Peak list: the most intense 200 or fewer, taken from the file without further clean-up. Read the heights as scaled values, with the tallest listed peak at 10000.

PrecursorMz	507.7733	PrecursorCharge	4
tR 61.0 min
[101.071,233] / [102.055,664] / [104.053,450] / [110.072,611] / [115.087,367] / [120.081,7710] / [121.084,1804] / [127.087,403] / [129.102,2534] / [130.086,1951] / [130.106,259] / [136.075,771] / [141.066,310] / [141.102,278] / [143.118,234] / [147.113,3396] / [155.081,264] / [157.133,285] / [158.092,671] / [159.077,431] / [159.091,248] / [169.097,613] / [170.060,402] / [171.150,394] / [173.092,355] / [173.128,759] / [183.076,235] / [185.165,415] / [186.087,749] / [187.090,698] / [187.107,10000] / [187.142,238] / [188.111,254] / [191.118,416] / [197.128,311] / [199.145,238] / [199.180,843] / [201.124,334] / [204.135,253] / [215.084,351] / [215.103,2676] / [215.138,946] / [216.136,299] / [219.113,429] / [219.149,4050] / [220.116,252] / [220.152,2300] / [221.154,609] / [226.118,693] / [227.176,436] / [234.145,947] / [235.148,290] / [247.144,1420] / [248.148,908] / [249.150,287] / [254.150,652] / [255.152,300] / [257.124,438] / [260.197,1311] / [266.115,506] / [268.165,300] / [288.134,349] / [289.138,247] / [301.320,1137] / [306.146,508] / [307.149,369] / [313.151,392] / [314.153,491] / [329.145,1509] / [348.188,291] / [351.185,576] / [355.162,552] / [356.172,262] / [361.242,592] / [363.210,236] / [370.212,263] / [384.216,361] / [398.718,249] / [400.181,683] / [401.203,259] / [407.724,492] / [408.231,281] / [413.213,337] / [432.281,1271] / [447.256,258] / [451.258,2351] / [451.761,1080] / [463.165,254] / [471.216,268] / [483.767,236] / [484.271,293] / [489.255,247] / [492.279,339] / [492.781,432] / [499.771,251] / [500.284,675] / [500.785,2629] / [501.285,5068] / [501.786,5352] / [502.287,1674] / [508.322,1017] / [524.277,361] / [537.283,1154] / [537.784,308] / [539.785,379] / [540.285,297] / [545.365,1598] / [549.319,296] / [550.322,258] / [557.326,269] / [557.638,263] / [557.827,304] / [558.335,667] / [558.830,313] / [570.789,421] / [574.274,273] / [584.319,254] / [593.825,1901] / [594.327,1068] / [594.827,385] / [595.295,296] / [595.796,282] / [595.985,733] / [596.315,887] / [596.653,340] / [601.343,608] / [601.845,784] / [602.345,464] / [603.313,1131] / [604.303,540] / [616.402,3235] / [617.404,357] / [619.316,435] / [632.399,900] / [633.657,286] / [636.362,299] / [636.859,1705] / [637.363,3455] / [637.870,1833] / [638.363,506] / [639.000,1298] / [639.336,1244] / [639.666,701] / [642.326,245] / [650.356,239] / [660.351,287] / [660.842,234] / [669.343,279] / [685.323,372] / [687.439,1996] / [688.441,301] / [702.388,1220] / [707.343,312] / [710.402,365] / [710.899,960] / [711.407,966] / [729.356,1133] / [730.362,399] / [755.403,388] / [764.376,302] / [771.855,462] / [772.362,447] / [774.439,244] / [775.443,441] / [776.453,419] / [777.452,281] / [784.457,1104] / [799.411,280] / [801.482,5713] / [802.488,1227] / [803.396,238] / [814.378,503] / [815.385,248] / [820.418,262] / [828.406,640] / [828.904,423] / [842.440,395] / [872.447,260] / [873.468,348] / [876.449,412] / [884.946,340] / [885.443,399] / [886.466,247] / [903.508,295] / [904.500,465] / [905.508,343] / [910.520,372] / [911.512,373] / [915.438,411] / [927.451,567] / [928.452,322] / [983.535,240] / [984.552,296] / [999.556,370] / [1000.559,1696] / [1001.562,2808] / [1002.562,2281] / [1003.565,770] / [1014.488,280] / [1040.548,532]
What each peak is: 147.11 is y1 +K, 260.20 is y2 +L, 187.14 is y3++ +L, 451.26 is y7++, 537.28 is y9++ +GD, 593.83 is y10++ +L, 557.64 is y14+++, 595.99 is y15+++ +D, 639.00 is y16+++ +E, 729.36 is b6, 842.44 is b7 +L, 828.41 is b14++, 884.95 is b15++ +L, 129.10 is y1-H2O, 130.09 is y1-NH3, 499.77 is y8-H2O++, 306.15 is b5-NH3++, 356.17 is b6-H2O++, 413.21 is b7-NH3++, 215.14 is a2, 102.06 is imm E, 130.11 is y1-H2O iso1, 451.76 is y7++ iso1, 537.78 is y9++ iso1, 594.33 is y10++ iso1, 594.83 is y10++ iso2, 596.32 is y15+++ iso1, 596.65 is y15+++ iso2, 639.34 is y16+++ iso1, 639.67 is y16+++ iso2, 730.36 is b6 iso1, 828.90 is b14++ iso1, 885.44 is b15++ iso1
Proposed sequence: LEDRNTLLGDERNELLK
Estimated confidence: 99%
Modified residues: none
Calculated monoisotopic mass: 2027.0647 Da
Share of listed intensity explained: 18%
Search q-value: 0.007
Protein's organism: Mus musculus
Observed mass: 2027.064 Da
Order taken from the database: R4-T6, G9-D10, E11-E14

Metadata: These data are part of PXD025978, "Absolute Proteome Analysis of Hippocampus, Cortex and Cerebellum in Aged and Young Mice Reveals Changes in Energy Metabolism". Taxon: Mus musculus. Experimental condition: strain: C57BL/10J; extract: SDS lysate, MED FASP LysC and trypsin digest. The digest was prepared with trypsin. Data were collected with HCD fragmentation on Q Exactive HF.